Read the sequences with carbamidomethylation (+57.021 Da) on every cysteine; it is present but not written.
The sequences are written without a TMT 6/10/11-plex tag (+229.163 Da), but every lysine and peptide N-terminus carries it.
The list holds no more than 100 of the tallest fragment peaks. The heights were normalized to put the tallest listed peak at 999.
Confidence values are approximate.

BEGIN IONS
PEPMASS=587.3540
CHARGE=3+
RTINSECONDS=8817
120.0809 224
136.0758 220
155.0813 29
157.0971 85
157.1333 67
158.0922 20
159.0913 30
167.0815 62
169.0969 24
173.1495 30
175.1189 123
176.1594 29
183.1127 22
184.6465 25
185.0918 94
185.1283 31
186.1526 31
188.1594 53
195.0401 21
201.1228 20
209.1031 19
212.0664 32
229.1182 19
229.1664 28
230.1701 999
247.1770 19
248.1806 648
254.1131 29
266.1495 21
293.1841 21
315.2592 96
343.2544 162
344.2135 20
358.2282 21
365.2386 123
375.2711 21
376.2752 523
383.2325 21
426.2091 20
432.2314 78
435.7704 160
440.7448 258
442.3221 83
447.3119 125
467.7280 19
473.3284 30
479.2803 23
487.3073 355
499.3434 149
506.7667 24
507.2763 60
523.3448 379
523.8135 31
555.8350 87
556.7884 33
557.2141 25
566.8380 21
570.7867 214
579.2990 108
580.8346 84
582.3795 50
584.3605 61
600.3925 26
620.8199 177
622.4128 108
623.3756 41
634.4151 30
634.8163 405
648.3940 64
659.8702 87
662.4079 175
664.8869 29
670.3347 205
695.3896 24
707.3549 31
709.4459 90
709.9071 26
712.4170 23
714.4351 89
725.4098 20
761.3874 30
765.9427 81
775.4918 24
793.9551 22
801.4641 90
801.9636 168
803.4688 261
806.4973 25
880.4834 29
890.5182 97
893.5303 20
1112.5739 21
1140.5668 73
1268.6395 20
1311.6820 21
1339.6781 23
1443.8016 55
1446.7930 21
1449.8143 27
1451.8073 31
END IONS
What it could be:
* LVGYLDRNLE(-h2o)K, 90%
PTMs: dehydration on E10 | Calculated mass: 1759.0398 Da | Intensity explained: 37% | Backbone bonds with an ion: 10 of 10 | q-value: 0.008 | Source protein: Prosaposin (PSAP, P07602)
Peak annotations: {"136.0758": "Imm-Y", "230.1701": "intact tag", "315.2592": "a1", "343.2544": "b1", "376.2752": "y1", "435.7704": "y5++", "442.3221": "b2", "487.3073": "y2", "499.3434": "b3", "523.8135": "b7++", "580.8346": "b8++", "582.3795": "y3-H2O", "600.3925": "y3", "634.4151": "a4", "659.8702": "y9++", "662.4079": "b4", "714.4351": "y4", "775.4918": "b5", "890.5182": "b6"}

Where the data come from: Material from Homo sapiens was analysed. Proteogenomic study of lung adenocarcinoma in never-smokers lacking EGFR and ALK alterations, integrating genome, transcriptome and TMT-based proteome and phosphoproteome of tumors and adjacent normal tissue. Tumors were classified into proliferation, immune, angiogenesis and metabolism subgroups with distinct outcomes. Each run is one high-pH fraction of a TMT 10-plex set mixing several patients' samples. Recorded for this sample: material: lung tissue; clinical group: never-smoker lung adenocarcinoma without EGFR or ALK alteration; extract: tryptic peptides, high-pH reversed-phase fraction, global proteome; fraction: 22. The peptides come from proteins digested with trypsin. Which instrument and fragmentation? Q Exactive and HCD.